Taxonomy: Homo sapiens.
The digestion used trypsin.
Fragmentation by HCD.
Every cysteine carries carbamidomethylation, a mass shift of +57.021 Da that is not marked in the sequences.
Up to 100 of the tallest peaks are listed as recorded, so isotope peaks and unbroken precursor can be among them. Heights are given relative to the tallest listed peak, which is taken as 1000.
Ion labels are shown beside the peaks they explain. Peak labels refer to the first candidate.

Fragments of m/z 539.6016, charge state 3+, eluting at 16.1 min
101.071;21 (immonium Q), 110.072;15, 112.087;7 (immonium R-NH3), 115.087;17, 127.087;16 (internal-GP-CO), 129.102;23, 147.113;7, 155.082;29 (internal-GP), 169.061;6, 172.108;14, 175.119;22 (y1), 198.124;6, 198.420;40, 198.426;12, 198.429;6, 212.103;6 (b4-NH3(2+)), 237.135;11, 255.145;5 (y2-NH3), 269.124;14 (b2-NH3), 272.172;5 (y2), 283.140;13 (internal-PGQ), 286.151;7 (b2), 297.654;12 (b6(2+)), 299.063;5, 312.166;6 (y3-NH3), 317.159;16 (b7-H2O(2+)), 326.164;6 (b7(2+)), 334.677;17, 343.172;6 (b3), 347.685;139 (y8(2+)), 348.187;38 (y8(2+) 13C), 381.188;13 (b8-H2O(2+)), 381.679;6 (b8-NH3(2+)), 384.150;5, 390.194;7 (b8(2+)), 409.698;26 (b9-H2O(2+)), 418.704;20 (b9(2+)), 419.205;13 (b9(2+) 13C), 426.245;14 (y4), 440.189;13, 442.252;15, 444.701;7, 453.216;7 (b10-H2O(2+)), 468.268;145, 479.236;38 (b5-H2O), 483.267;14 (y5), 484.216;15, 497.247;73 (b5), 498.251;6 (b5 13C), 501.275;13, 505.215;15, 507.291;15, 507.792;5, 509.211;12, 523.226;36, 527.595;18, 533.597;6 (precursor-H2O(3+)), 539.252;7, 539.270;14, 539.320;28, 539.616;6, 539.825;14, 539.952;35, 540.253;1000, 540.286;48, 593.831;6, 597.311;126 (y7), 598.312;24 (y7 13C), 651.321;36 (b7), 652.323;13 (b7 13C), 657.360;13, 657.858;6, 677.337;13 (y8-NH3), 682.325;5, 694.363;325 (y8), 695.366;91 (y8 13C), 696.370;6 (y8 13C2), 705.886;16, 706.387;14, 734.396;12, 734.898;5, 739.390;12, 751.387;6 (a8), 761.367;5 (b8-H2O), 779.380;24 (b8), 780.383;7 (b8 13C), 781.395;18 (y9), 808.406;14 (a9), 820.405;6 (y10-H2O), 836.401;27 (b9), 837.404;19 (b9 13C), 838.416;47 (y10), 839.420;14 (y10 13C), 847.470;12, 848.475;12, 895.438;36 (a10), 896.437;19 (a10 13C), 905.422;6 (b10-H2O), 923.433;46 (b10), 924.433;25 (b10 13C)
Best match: ERGPGPGQGSPGGGPGPR
Probability correct: 99%
PTMs: none; Formula: C66H105N25O23; Mass error: +0.9 ppm; Source protein: Probable tRNA (uracil-O(2)-)-methyltransferase (TRMT44, Q8IYL2); Position in protein: 69-86; Residues the ladder does not order: E1-R2, P4-G5, P15-G16